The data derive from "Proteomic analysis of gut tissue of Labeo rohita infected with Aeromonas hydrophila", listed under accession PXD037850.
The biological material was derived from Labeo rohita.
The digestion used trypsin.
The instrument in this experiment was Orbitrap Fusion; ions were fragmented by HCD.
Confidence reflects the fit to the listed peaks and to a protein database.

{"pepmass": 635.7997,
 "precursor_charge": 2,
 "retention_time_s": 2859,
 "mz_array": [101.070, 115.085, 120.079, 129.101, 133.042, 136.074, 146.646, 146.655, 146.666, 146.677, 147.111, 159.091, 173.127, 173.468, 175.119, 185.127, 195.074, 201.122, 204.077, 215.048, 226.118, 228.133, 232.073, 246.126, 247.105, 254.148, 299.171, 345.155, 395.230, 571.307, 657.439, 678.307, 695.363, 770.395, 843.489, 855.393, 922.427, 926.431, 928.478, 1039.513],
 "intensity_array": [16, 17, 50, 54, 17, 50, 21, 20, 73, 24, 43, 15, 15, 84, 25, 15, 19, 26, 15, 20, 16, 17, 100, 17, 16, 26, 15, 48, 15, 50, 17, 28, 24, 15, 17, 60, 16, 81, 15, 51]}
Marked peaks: 147.111 y1+ +K, 695.363 y6+, 855.393 y7+ +C(cam), 926.431 y8+ +A, 1039.513 y9+ +L, 232.073 b2+ +AC(cam), 345.155 b3+ +L, 129.101 y1-H2O+, 204.077 a2+, 101.070 Q immonium, 120.079 F immonium, 133.042 C(cam) immonium
Best candidate: AC(cam)LAC(cam)ATQFTK
Confidence: 99%
Mods: carbamidomethylation on C2 and carbamidomethylation on C5
Elemental formula: C53H87N15O17S2
Monoisotopic mass: 1269.5846 Da
Error: +0.2 ppm
Backbone bonds with an ion: 5 of 10
Residues whose order the peaks leave open: A1-C2, A6-T10